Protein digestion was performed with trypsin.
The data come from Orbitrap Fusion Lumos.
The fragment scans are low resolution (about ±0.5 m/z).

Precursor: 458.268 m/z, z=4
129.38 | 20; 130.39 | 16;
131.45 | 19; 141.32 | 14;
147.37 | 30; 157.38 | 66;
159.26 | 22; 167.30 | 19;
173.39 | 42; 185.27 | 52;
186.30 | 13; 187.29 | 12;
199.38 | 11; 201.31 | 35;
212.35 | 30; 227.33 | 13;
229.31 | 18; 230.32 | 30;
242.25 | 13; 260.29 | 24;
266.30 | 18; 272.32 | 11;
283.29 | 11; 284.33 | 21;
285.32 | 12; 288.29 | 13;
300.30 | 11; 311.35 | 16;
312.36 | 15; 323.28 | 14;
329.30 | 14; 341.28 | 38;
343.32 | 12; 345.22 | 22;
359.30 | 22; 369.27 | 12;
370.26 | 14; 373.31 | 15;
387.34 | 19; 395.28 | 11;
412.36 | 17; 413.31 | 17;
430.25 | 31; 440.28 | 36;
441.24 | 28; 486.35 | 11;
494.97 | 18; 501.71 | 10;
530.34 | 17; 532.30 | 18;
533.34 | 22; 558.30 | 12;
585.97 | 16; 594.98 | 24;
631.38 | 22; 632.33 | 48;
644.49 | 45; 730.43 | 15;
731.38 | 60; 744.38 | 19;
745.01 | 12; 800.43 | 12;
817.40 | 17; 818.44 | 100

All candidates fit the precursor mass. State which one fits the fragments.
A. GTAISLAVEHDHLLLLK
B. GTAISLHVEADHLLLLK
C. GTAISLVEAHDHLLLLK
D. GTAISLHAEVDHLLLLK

Pick C, GTAISLVEAHDHLLLLK.

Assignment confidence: high, 99%
Marked peaks:
| m/z | ion |
|---|---|
| 147.37 | y1 |
| 260.29 | y2 |
| 373.31 | y3 |
| 494.97 | y8++ |
| 594.98 | y10++ |
| 644.49 | y11++ |
| 159.26 | b2 |
| 230.32 | b3 |
| 343.32 | b4 |
| 141.32 | b2-H2O |
| 212.35 | b3-H2O |
| 412.36 | b5-H2O |
| 430.25 | b5 or y11+++ |